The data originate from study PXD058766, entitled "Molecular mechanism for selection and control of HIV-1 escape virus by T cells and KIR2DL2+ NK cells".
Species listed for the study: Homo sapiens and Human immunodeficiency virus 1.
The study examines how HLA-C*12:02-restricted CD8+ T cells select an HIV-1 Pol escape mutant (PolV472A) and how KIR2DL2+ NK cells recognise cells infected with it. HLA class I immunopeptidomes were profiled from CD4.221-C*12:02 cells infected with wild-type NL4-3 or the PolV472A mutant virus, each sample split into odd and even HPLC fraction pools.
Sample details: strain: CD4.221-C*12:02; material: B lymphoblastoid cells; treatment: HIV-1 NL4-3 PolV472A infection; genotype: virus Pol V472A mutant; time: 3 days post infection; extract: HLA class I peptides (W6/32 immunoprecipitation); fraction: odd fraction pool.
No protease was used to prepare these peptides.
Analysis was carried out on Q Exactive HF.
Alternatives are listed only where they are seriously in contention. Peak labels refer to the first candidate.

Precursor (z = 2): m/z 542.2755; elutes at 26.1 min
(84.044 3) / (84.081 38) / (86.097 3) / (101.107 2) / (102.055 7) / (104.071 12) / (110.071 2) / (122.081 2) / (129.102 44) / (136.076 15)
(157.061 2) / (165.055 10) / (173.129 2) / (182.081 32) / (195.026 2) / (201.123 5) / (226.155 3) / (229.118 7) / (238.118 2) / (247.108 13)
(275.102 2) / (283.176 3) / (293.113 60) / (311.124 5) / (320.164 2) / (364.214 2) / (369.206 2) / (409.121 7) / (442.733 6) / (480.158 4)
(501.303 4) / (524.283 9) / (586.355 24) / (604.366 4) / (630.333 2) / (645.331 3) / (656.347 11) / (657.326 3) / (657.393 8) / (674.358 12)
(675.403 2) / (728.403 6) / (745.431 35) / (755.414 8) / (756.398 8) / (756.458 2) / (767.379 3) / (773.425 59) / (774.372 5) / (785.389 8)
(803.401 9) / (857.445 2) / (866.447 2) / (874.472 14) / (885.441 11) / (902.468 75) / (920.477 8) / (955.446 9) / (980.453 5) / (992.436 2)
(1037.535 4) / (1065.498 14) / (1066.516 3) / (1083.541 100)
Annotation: 182.081 [y1] | 311.124 [y2] | 955.446 [y8] | 674.358 [b6] | 773.425 [b7] | 902.468 [b8] | 293.113 [y2-H2O] | 656.347 [b6-H2O] | 657.326 [b6-NH3] | 755.414 [b7-H2O] | 756.398 [b7-NH3] | 885.441 [b8-NH3] | 442.733 [b8-H2O(2+)] | 101.107 [a1] | 745.431 [a7] | 874.472 [a8] | 1083.541 [p] | 173.129 [int. TV-CO] | 201.123 [int. TV] | 229.118 [int. VE] | 84.044 [imm(E-H2O)] | 84.081 [imm(K-NH3)] | 102.055 [imm(E)] | 136.076 [imm(Y)]
Candidate: KSRNSTVEY, almost certain, 99%
PTMs: none; Elemental formula: C45H74N14O17; Error: +0.7 ppm; Cleavages seen: 4 of 8; Source protein: Sortilin-related receptor (SORL1, Q92673); Protein's organism: Homo sapiens; Order not fixed by the main ion series: S2-T6